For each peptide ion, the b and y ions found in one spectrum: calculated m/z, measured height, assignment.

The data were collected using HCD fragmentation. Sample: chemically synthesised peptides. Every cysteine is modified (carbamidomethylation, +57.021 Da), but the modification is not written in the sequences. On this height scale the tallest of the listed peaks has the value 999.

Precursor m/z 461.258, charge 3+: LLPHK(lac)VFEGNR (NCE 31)
175.119 238 y1
227.175 278 b2
238.117 14 y4++
289.162 17 y2
311.651 54 y5++
324.228 13 b3
331.205 9 b5++
346.183 310 y3
380.739 2 b6++
475.226 143 y4
529.773 702 y8++
547.306 17 b9++
578.299 999 y9++
604.327 24 b10++
622.294 312 y5
634.841 57 y10++
661.403 24 b5
721.363 290 y6
760.472 21 b6
921.479 356 y7
1058.538 35 y8
1155.591 4 y9

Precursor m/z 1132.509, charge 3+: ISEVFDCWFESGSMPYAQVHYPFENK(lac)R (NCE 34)
175.119 211 y1
201.123 144 b2
330.166 217 b3
429.234 77 b4
489.278 127 y3
860.926 203 y13++
862.442 999 y6
926.446 45 y14++
998.473 57 y16++
1025.505 418 y7
1106.510 90 y18++
1162.564 451 y8
1180.044 116 y19++
1261.632 180 y9
1389.691 116 y10
1460.728 105 y11
1623.791 50 y12
1720.844 283 y13

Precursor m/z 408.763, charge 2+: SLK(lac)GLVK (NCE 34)
147.113 542 y1
201.123 259 b2
246.181 276 y2
308.705 54 y5++
359.265 90 y3
365.247 70 y6++
401.239 109 b3
416.287 516 y4
458.261 63 b4
616.403 999 y5
729.487 53 y6

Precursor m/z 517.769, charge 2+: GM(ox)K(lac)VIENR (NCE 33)
175.119 999 y1
205.064 60 b2
289.162 168 y2
405.180 138 b3
418.204 125 y3
531.289 373 y4
630.357 411 y5
830.473 395 y6

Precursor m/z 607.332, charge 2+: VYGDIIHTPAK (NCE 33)
147.113 284 y1
218.150 139 y2
263.139 249 b2
277.158 39 y5++
315.203 371 y3
333.700 37 y6++
390.242 43 y7++
416.250 272 y4
435.187 128 b4
447.756 39 y8++
450.235 509 b8++
476.267 173 y9++
553.309 243 y5
557.798 322 y10++
666.393 225 y6
779.477 154 y7
894.504 109 y8
899.462 54 b8
951.526 999 y9
1114.589 311 y10

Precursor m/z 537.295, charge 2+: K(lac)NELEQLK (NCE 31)
147.113 999 y1
260.197 715 y2
279.150 145 b4++
315.166 313 b2
388.255 44 y3
407.701 14 b6++
437.237 21 y7++
444.209 85 b3
517.298 85 y4
557.293 36 b4
630.382 143 y5
686.336 41 b5
759.425 444 y6
814.394 5 b6
873.468 526 y7
927.478 17 b7

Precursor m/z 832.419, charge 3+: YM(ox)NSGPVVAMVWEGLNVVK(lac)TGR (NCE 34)
175.119 142 y1
232.140 124 y2
311.106 90 b2
333.188 250 y3
425.149 50 b3
512.181 33 b4
533.304 365 y4
569.202 47 b5
632.373 550 y5
666.255 13 b6
731.441 216 y6
765.324 247 b7
845.484 521 y7
864.392 121 b8
935.429 248 b9
958.568 162 y8
992.538 388 y18++
1015.589 999 y9
1066.470 140 b10
1144.632 548 y10
1165.538 114 b11
1330.711 554 y11
1351.617 13 b12
1429.780 145 y12
1537.681 14 b14
1560.820 37 y13
1631.857 19 y14

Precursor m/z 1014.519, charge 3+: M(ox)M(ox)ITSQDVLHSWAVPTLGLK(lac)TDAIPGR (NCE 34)
175.119 99 y1
295.078 283 b2
329.193 503 y3
408.162 160 b3
442.277 67 y4
509.210 58 b4
513.314 282 y5
594.773 33 b10++
628.341 97 y6
638.289 23 b11++
705.901 112 y13++
729.389 199 y7
766.847 60 b13++
816.381 37 b14++
839.327 24 b7
929.505 153 y8
938.396 26 b8
1042.589 57 y9
1051.480 27 b9
1099.611 319 y10
1188.539 38 b10
1212.695 94 y11
1313.742 91 y12
1410.795 999 y13
1509.864 70 y14
1532.687 37 b13
1580.901 80 y15
1631.756 70 b14
1854.012 26 y17

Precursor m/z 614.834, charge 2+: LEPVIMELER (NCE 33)
175.119 198 y1
243.134 222 b2
304.162 19 y2
339.168 27 y5++
340.187 25 b3
417.246 80 y3
439.255 12 b4
445.244 11 y7++
493.771 210 y8++
546.288 136 y4
677.329 468 y5
683.380 14 b6
790.413 999 y6
889.481 262 y7
986.534 746 y8

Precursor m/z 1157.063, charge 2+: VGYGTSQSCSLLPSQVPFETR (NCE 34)
175.119 520 y1
276.167 177 y2
649.330 456 y5
748.399 85 y6
963.489 57 y8
1060.542 999 y9
1173.626 212 y10
1286.710 75 y11
1533.773 120 y13
1620.805 127 y14